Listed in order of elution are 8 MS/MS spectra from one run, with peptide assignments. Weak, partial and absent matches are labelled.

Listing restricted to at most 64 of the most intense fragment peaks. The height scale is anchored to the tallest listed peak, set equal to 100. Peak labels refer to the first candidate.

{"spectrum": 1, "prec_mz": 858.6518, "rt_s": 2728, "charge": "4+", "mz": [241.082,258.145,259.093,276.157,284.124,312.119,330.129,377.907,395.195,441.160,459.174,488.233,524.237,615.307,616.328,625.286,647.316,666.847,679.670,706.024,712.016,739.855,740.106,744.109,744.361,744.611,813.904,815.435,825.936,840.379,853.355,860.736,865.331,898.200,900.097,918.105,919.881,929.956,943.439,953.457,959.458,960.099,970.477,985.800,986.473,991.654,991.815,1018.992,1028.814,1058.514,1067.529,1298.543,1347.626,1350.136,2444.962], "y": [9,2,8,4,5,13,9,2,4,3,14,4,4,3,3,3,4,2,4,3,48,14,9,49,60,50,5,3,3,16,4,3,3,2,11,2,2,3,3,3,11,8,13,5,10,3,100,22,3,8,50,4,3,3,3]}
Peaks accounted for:
276.16,y2+ +EK
488.23,y4+ +PD
616.33,y5+ +K
615.31,y11++
813.90,y15++
970.48,y18++ +PSE
647.32,y18+++
1018.99,y19++ +P
679.67,y19+++
1067.53,y20++ +P
712.02,y20+++
959.46,y27+++
991.82,y28+++ +P
1058.51,y30+++ +AE
259.09,b2+ +EE
330.13,b3+ +A
459.17,b4+ +E
853.36,b8+
1298.54,b12+
258.15,y2-H2O+
241.08,b2-H2O+
312.12,b3-H2O+
441.16,b4-H2O+
395.20,AEPP internal
524.24,PPAEE internal
625.29,PPAEET internal
Interpretation: EEAEPPAEETSQPPPSEPKGDAAREGEKPDEK
Certainty: probable, 90%
Calculated mass: 3430.5648 Da
Precursor mass error: +3.9 ppm
Protein's organism: Mus musculus
Precursor neutral mass: 3430.578 Da

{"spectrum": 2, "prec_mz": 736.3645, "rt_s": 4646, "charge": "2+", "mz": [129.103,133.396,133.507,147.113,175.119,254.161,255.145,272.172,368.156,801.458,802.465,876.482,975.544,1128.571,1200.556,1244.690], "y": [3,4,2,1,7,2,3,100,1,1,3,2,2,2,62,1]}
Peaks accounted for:
175.12,y1+ +R
272.17,y2+ +P
1200.56,b10+
254.16,y2-H2O+
255.15,y2-NH3+
Interpretation: SRESYVLSYDPR
Certainty: uncertain, 60%
Precursor neutral mass: 1470.714 Da

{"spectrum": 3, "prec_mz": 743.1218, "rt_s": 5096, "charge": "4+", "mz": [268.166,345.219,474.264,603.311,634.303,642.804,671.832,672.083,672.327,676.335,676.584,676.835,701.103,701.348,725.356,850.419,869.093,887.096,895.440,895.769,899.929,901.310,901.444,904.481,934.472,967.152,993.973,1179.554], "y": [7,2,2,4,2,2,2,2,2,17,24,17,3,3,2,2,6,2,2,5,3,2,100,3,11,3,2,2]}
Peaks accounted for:
345.22,y3+ +LGR
474.26,y4+ +E
603.31,y5+ +E
904.48,y8+ +TSI
869.09,y24+++
901.44,y25+++ +P
676.34,y25++++
934.47,y26+++ +V
701.10,y26++++
268.17,b3+ +APV
701.35,y13-NH3++
676.58,y25++++ iso1
676.84,y25++++ iso2
Interpretation: APVPGAQNSSQSRRDVQATDTSIEELGR
Certainty: probable, 90%
Calculated mass: 2968.4599 Da
Precursor mass error: -0.6 ppm
Protein's organism: Mus musculus
Precursor neutral mass: 2968.458 Da

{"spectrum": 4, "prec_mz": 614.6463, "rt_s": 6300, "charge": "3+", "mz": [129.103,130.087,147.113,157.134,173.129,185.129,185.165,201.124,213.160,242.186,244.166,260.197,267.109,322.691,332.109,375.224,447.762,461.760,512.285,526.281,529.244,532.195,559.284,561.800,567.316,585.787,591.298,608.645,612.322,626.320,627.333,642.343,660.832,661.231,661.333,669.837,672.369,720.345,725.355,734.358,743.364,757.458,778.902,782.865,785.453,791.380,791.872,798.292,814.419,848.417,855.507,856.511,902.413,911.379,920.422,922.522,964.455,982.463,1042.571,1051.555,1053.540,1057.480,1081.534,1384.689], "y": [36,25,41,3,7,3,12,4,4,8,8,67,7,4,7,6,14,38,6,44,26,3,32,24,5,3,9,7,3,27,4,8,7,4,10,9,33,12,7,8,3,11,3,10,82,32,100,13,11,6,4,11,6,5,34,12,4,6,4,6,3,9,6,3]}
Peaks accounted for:
147.11,y1+ +K
260.20,y2+ +L
375.22,y3+ +D
591.30,y5+ +SE
720.35,y6+ +E
791.38,y7+ +A
920.42,y8+ +E
1057.48,y9+ +H
529.24,y9++
585.79,y10++ +L
743.36,y13++ +SDI
201.12,b2+ +SL
559.28,b5+ +RSD
672.37,b6+ +I
785.45,b7+ +L
461.76,b8++ +H
1051.56,b9+ +E
526.28,b9++
561.80,b10++ +A
626.32,b11++ +E
669.84,b12++ +S
734.36,b13++ +E
791.87,b14++ +D
848.42,b15++ +L
129.10,y1-H2O+
130.09,y1-NH3+
242.19,y2-H2O+
902.41,y8-H2O+
660.83,b12-H2O++
725.36,b13-H2O++
782.87,b14-H2O++
173.13,a2+
757.46,a7+
608.65,parent-H2O+++
267.11,HE internal
332.11,SED internal
661.33,b12-H2O++ iso1
Interpretation: SLRSDILHEAESEDLK
Certainty: secure, 99%
Calculated mass: 1840.9167 Da
Precursor mass error: +0.2 ppm
Protein's organism: Mus musculus
Precursor neutral mass: 1840.917 Da

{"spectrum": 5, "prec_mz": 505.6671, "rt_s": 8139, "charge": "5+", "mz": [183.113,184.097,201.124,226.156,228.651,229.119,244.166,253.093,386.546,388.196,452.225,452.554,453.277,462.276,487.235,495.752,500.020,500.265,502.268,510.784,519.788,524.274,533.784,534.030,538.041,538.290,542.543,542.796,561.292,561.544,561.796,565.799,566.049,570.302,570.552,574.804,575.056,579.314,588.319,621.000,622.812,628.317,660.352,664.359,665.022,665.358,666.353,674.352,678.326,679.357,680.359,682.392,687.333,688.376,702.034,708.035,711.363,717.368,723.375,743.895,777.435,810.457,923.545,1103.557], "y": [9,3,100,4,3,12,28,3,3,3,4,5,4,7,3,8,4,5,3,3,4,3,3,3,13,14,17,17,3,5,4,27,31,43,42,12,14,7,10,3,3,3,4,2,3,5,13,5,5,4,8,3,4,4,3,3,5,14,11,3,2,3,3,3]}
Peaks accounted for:
810.46,y6+
923.55,y7+ +L
462.28,y7++
519.79,y8++ +D
588.32,y9++ +H
688.38,y11++ +SL
666.35,y16+++
229.12,b2+ +DL
510.78,y8-H2O++
579.31,y9-H2O++
743.90,y12-NH3++
201.12,a2+
Interpretation: DLEGLHRAEQSLHDLQERLHK
Certainty: probable, 90%
Calculated mass: 2523.2942 Da
Precursor mass error: +1.9 ppm
Protein's organism: Mus musculus
Precursor neutral mass: 2523.299 Da

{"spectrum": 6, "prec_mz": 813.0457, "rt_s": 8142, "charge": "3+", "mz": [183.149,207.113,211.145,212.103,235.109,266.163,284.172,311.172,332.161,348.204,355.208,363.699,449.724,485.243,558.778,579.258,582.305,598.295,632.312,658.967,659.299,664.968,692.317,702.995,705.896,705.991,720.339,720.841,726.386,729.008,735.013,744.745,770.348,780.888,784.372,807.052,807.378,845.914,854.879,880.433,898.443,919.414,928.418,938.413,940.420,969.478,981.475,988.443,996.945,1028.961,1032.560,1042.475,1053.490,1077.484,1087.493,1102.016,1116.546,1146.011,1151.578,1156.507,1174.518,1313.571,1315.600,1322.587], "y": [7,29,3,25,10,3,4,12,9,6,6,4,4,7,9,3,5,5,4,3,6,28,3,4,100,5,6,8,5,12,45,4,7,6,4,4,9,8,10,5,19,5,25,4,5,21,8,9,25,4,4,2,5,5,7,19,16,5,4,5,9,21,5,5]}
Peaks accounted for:
284.17,y2+ +HK
355.21,y3+ +A
598.30,y5+ +NE
726.39,y6+ +K
363.70,y6++
898.44,y8+ +GD
449.72,y8++
969.48,y9+ +A
485.24,y9++
1116.55,y10+ +F
558.78,y10++
632.31,y11++ +F
854.88,y15++
928.42,y16++ +F
996.95,y17++ +H
1053.49,y18++ +L
1102.02,y19++ +P
735.01,y19+++
235.11,b2+ +SF
332.16,b3+ +P
582.31,b5+ +LH
1087.49,b9+
1174.52,b10+ +S
770.35,b13++ +FFA
1077.48,b19++
1146.01,b20++ +H
266.16,y2-H2O+
880.43,y8-H2O+
919.41,y16-H2O++
988.44,y17-NH3++
1156.51,b10-H2O+
207.11,a2+
807.05,parent-H2O+++
807.38,parent-NH3+++
183.15,PL-CO internal
211.15,PL internal
348.20,PLH internal
Interpretation: SFPLHFDENSFFAGDKNEAHK
Certainty: secure, 99%
Calculated mass: 2436.1135 Da
Precursor mass error: +0.7 ppm
Protein's organism: Mus musculus
Precursor neutral mass: 2436.115 Da

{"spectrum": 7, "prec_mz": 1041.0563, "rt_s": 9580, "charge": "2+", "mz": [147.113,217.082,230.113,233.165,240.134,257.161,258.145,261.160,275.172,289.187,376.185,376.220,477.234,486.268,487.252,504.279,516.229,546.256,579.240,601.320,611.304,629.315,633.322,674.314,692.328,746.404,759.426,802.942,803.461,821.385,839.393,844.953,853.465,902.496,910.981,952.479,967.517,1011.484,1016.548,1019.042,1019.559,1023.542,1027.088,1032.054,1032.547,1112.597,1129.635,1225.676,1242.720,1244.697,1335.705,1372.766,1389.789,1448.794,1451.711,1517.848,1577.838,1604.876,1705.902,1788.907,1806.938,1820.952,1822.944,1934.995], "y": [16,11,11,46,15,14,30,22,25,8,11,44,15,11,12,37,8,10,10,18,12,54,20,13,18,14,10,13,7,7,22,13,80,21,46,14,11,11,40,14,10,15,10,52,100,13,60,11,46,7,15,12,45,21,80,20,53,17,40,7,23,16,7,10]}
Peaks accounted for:
147.11,y1+ +K
275.17,y2+ +Q
376.22,y3+ +T
504.28,y4+ +Q
633.32,y5+ +E
746.40,y6+ +L
1016.55,y8+ +NR
1129.64,y9+ +L
1242.72,y10+ +I
1389.79,y11+ +F
1517.85,y12+ +Q
759.43,y12++
1604.88,y13+ +S
802.94,y13++
1820.95,y15+ +DT
910.98,y15++
967.52,y16++ +I
261.16,b2+ +FI
376.19,b3+ +D
477.23,b4+ +T
692.33,b6+ +SQ
839.39,b7+ +F
952.48,b8+ +I
1335.71,b11+ +LNR
1448.79,b12+ +L
1577.84,b13+ +E
1705.90,b14+ +Q
1806.94,b15+ +T
1935.00,b16+ +Q
257.16,y2-H2O+
258.15,y2-NH3+
486.27,y4-H2O+
487.25,y4-NH3+
1112.60,y9-NH3+
1372.77,y11-NH3+
844.95,y14-NH3++
546.26,b5-H2O+
674.31,b6-H2O+
821.39,b7-H2O+
233.17,a2+
1032.05,parent-H2O++
1032.55,parent-NH3++
217.08,DT internal
230.11,QT internal
Interpretation: FIDTSQFILNRLEQTQK
Certainty: secure, 99%
Calculated mass: 2080.0953 Da
Precursor mass error: +1.3 ppm
Precursor neutral mass: 2080.098 Da
Probable second peptide in the scan: KEEEIPETISFEMLDAAK [z=2] - y3+ 289.19, b4+ 516.23, b5+ 629.32, y9+ 1011.48, y13+ 1451.71

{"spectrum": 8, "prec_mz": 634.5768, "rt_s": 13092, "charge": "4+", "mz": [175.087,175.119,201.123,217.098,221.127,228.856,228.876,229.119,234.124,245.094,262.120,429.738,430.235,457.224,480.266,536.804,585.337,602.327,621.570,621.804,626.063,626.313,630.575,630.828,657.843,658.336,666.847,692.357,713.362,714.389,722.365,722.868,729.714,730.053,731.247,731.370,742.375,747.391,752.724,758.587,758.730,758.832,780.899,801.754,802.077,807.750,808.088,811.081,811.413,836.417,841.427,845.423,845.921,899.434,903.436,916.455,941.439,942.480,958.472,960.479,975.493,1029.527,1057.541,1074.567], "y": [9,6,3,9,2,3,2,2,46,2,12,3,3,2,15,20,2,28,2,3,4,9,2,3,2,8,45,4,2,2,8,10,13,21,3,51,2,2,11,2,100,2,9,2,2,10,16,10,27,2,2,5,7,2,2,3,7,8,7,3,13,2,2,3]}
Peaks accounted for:
175.12,y1+ +R
429.74,y6++
480.27,y7++ +T
536.80,y8++ +L
602.33,y9++ +M
666.85,y10++ +E
731.37,y11++ +E
780.90,y12++ +V
845.42,y13++ +E
729.71,y17+++
758.73,y18+++ +S
807.75,y19+++ +F
262.12,b2+ +NF
975.49,b8+
1074.57,b9+ +V
942.48,y7-NH3+
657.84,y10-H2O++
658.34,y10-NH3++
722.37,y11-H2O++
836.42,y13-H2O++
245.09,b2-NH3+
714.39,b6-NH3+
958.47,b8-NH3+
1057.54,b9-NH3+
234.12,a2+
201.12,SL internal
229.12,ID internal
722.87,y11-H2O++ iso1
730.05,y17+++ iso1
808.09,y19+++ iso1
845.92,y13++ iso1
Interpretation: NFSLRIDEVEEMLTNNRIWR
Certainty: secure, 99%
Calculated mass: 2534.2700 Da
Precursor mass error: +3.2 ppm
Protein's organism: Mus musculus
Precursor neutral mass: 2534.278 Da

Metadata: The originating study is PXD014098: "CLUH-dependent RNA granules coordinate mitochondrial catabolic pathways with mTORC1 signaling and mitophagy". The sample under study is from Mus musculus. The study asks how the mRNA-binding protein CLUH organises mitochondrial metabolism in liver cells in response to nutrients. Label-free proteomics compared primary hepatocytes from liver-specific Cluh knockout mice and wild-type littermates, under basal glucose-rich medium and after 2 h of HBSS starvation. Enzyme: trypsin. The fragmentation method was HCD, and the measurements were made on Q Exactive.